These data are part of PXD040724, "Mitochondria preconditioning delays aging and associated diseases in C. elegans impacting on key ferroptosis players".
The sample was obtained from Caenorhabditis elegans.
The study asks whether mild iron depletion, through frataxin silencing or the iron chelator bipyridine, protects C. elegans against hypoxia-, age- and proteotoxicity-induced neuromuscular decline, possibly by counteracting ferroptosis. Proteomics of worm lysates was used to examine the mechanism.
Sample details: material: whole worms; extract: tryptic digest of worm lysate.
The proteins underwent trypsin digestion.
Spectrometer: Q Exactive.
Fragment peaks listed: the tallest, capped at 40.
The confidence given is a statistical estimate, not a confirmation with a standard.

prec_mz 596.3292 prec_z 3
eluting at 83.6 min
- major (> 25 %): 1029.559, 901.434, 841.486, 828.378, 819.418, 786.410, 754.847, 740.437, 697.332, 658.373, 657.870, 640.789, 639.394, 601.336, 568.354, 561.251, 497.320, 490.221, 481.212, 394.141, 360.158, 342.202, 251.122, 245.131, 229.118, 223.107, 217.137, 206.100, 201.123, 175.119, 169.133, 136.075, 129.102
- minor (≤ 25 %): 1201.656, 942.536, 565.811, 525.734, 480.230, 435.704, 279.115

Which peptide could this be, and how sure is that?
LMDILATSTTTAAPKPR
Match probability: 99%

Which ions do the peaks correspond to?
m/z 175.119: y1
m/z 497.320: y4
m/z 568.354: y5
m/z 639.394: y6
m/z 740.437: y7
m/z 841.486: y8
m/z 942.536: y9
m/z 1029.559: y10
m/z 565.811: y11++
m/z 1201.656: y12
m/z 601.336: y12++
m/z 657.870: y13++
m/z 245.131: b2
m/z 360.158: b3
m/z 217.137: a2
m/z 342.202: DIL internal
m/z 658.373: y13++ M+1
Further peaks fit a co-eluting peptide: MFDISYEDPAKEGER, charge 3, m/z 596.27; its peaks: b2 279.115, b3 394.141, y4 490.221, y7 786.410, y8 901.434